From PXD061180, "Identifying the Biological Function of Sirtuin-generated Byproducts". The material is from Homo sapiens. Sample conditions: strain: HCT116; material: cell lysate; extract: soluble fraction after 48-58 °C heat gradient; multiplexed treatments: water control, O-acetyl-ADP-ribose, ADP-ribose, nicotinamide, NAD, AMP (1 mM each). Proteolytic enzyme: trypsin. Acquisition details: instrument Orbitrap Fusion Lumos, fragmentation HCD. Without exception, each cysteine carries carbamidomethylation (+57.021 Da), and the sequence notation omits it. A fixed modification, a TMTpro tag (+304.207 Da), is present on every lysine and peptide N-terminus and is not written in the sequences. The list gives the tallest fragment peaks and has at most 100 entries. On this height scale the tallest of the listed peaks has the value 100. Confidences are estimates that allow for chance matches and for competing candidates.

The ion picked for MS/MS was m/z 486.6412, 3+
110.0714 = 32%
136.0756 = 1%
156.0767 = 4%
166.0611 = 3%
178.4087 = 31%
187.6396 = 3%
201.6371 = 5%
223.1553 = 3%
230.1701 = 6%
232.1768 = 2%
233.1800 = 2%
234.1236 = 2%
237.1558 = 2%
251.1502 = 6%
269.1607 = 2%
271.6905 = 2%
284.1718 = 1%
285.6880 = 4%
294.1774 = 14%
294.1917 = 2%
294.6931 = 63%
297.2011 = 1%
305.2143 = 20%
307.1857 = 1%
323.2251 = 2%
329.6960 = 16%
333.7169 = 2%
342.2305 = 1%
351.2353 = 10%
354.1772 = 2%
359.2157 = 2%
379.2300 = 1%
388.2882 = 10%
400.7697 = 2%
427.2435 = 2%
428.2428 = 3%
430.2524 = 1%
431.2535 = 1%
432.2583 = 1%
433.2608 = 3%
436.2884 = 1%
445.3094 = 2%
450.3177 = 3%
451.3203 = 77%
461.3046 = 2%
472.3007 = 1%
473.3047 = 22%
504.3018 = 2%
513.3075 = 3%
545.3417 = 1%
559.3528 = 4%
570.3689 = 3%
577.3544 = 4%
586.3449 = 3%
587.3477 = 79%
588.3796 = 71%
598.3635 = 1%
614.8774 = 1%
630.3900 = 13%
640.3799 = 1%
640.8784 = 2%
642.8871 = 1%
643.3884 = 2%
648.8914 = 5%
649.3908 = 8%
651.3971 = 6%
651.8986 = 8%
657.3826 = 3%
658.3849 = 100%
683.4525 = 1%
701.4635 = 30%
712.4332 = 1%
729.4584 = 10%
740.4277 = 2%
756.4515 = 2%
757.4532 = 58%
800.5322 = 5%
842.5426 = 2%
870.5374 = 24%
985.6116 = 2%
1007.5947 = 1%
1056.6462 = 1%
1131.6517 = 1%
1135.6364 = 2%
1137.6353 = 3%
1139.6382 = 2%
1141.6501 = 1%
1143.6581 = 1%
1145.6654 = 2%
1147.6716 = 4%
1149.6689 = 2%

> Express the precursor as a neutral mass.
A neutral mass of 1456.902 Da follows from (m/z − 1.00728) × 3.

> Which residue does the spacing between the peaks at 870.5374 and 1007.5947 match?
The spacing of 137.0573 matches histidine (H), whose residue mass is 137.0589.

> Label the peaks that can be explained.
immonium H (110.0714), int LH-CO (223.1553), int LH (251.1502), y_2++ (294.6931), cleaved tag (305.2143), y_3++ (351.2353), y_4++ (400.7697), y_5++ (436.2884), a_2 (445.3094), y_1 (451.3203), b_2 (473.3047), b_7++ (504.3018), a_3 (559.3528), y_2-H2O (570.3689), b_3 (587.3477), y_2 (588.3796), a_4 (630.3900), b_4-H2O (640.3799), b_4 (658.3849), y_3-H2O (683.4525), y_3 (701.4635), precursor++ (729.4584), b_5-NH3 (740.4277), b_5 (757.4532), y_4 (800.5322), a_6 (842.5426), b_6 (870.5374), y_6 (985.6116), b_7 (1007.5947), y_7 (1056.6462)

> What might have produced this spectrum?
PANAVLHK (99%)

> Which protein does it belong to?
Chromodomain-helicase-DNA-binding protein 5 (CHD5, Q8TDI0), residues 1852 to 1859; number of other genes with the same peptide: 2.